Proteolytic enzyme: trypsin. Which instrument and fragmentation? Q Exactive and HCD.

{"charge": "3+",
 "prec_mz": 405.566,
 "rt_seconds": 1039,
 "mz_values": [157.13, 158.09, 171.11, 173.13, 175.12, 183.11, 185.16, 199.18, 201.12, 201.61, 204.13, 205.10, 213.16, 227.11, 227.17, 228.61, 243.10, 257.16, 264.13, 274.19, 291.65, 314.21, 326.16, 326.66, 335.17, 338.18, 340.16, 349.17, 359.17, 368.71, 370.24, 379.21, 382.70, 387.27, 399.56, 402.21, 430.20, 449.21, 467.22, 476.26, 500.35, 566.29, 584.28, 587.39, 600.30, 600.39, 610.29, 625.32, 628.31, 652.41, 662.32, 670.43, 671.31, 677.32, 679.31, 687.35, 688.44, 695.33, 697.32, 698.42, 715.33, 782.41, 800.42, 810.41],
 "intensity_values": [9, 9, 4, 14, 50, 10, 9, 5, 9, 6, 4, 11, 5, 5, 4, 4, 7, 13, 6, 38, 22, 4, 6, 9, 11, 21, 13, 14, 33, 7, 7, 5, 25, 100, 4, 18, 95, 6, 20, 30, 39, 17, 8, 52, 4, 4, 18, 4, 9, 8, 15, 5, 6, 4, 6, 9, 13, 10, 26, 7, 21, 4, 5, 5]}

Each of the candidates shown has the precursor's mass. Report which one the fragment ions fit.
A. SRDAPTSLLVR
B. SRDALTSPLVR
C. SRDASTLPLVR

Select A (SRDAPTSLLVR). Count the b and y ions that match: 11 for A, 5 for B and 5 for C.

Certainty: 99%
Marked peaks: 158.09 (y1-NH3), 173.13 (internal-SL-CO), 175.12 (y1), 183.11 (internal-SL-H2O), 185.16 (internal-LV-CO), 199.18 (internal-LL-CO), 201.12 (internal-SL), 213.16 (internal-LV), 227.11 (b2-NH3), 227.17 (internal-LL), 257.16 (y2-NH3), 264.13 (b5++), 274.19 (y2), 314.21 (internal-SLL), 349.17 (b7-H2O++), 359.17 (b3), 370.24 (y3-NH3), 387.27 (y3), 399.56 (precursor-H2O+++), 402.21 (a4), 430.20 (b4), 500.35 (y4), 587.39 (y5), 610.29 (b6-H2O), 628.31 (b6), 670.43 (y6-H2O), 688.44 (y6), 697.32 (b7-H2O), 715.33 (b7), 810.41 (b8-H2O)